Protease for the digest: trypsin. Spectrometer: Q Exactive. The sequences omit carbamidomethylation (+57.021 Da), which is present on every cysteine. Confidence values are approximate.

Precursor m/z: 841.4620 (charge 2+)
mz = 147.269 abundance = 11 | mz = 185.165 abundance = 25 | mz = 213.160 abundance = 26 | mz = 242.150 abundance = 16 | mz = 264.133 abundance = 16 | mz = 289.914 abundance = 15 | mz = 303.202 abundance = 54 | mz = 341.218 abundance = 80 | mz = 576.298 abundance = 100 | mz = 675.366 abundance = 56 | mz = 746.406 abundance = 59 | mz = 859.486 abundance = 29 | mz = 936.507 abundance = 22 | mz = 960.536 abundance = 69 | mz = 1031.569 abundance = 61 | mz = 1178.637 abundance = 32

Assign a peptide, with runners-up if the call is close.
VIQYFATIAATGDLAK
Confidence: 0.99

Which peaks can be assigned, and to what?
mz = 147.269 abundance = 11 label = ? | mz = 185.165 abundance = 25 label = a2 | mz = 213.160 abundance = 26 label = b2 | mz = 242.150 abundance = 16 label = int. IQ | mz = 264.133 abundance = 16 label = ? | mz = 289.914 abundance = 15 label = ? | mz = 303.202 abundance = 54 label = ? | mz = 341.218 abundance = 80 label = b3 | mz = 576.298 abundance = 100 label = ? | mz = 675.366 abundance = 56 label = y7 | mz = 746.406 abundance = 59 label = y8 | mz = 859.486 abundance = 29 label = y9 | mz = 936.507 abundance = 22 label = b8 | mz = 960.536 abundance = 69 label = y10 | mz = 1031.569 abundance = 61 label = y11 | mz = 1178.637 abundance = 32 label = y12